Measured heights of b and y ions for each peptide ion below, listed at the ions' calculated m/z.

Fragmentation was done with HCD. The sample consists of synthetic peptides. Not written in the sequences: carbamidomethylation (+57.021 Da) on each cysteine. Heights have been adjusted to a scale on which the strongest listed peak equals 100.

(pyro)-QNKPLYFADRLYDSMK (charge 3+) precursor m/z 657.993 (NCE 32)
147.113	43	y1
226.082	2	b2
226.119	48	b4 2+
278.153	11	y2
354.177	7	b3
365.185	40	y3
451.230	8	b4
456.734	9	y7 2+
480.212	6	y4
514.247	1	y8 2+
549.766	6	y9 2+
564.314	11	b5
608.809	3	b10 2+
623.300	14	y10 2+
643.276	4	y5
665.351	3	b11 2+
704.832	25	y11 2+
727.377	8	b6
746.883	2	b12 2+
756.360	2	y6
761.374	16	y12 2+
804.396	22	b13 2+
809.900	100	y13 2+
847.912	8	b14 2+
873.948	1	y14 2+
874.446	4	b7
912.461	4	y7
945.483	1	b8
1027.488	2	y8
1060.510	2	b9
1098.525	4	y9
1245.593	6	y10
1408.657	6	y11
1521.741	1	y12

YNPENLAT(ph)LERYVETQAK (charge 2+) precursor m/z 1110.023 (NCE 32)
147.113	13	y1
218.150	30	y2
278.114	48	b2
346.208	18	y3
447.256	57	y4
576.299	25	y5
618.252	9	b5
731.336	21	b6
802.373	10	b7
838.430	12	y7
858.422	21	y14 2+
971.469	100	y16 2+
994.532	27	y8
1123.574	21	y9
1236.658	39	y10

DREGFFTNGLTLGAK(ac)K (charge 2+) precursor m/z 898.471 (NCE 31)
147.113	45	y1
317.218	94	y2
388.255	31	y3
445.277	66	y4
558.361	47	y5
619.794	10	b11 2+
659.409	19	y6
840.957	100	y15 2+
853.384	12	b7
967.427	14	b8
1024.448	18	b9
1137.532	44	b10
1238.580	38	b11
1351.664	50	b12
1408.686	33	b13
1479.723	80	b14
1649.828	15	b15

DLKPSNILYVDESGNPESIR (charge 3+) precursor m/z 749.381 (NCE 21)
175.119	18	y1
229.118	5	b2
288.203	8	y2
301.169	27	y5 2+
357.213	17	b3
358.190	3	y6 2+
375.235	18	y3
384.716	9	b7 2+
430.217	5	y8 2+
441.258	36	b8 2+
494.738	6	y9 2+
504.278	6	y4
522.790	48	b9 2+
541.298	3	b5
552.252	9	y10 2+
572.324	26	b10 2+
601.330	100	y5
601.786	20	y11 2+
629.838	15	b11 2+
655.341	9	b6
683.318	17	y12 2+
694.359	12	b12 2+
715.373	32	y6
737.875	14	b13 2+
739.860	3	y13 2+
766.386	3	b14 2+
768.425	39	b7
772.395	82	y7
823.407	17	b15 2+
859.427	59	y8
871.933	3	b16 2+
881.509	58	b8
936.455	5	b17 2+
945.466	3	y17 2+
988.469	24	y9
1009.513	2	y18 2+
1044.572	42	b9
1103.496	61	y10
1143.641	17	b10
1202.565	23	y11
1258.668	8	b11
1365.628	11	y12
1387.710	3	b12
1645.807	3	b15

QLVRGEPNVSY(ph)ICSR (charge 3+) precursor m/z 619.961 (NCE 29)
175.119	8	y1
242.150	3	b2
262.151	5	y2
268.136	2	y4 2+
342.195	2	b6 2+
390.722	3	b7 2+
422.182	22	y3
433.167	20	y6 2+
447.743	14	b8 2+
482.702	8	y7 2+
497.277	5	b9 2+
535.266	32	y4
540.793	1	b10 2+
588.249	12	y9 2+
683.383	22	b6
759.332	5	y12 2+
778.295	41	y5
780.436	1	b7
808.866	20	y13 2+
865.327	100	y6
894.479	34	b8
964.396	15	y7
993.548	6	b9
1078.439	4	y8
1175.491	3	y9

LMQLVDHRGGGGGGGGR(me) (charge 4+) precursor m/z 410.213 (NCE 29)
152.092	1	y3 2+
180.603	1	y4 2+
189.135	7	y1
245.132	3	b2
246.156	4	y2
303.178	7	y3
313.494	6	y11 3+
351.836	4	y12 3+
360.199	4	y4
373.190	10	b3
384.859	5	y13 3+
401.207	9	y10 2+
417.220	3	y5
422.553	4	y14 3+
465.240	1	y15 3+
469.737	100	y11 2+
508.920	6	y16 3+
527.250	31	y12 2+
576.784	40	y13 2+
585.343	1	b5
633.327	51	y14 2+
645.306	6	y9
697.356	8	y15 2+

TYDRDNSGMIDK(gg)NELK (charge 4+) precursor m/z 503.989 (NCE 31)
147.113	64	y1
260.197	52	y2
265.118	18	b2
373.214	11	y5 2+
380.145	5	b3
383.162	5	b6 2+
389.239	11	y3
426.678	3	b7 2+
430.727	12	y6 2+
455.188	12	b8 2+
487.269	26	y7 2+
552.790	9	y8 2+
581.300	8	y9 2+
583.613	22	y14 3+
637.967	15	y15 3+
651.273	8	b5
745.420	37	y5
765.316	10	b6
852.348	5	b7
860.447	100	y6
909.370	40	b8
973.531	32	y7
1040.410	35	b9
1104.572	6	y8
1153.494	5	b10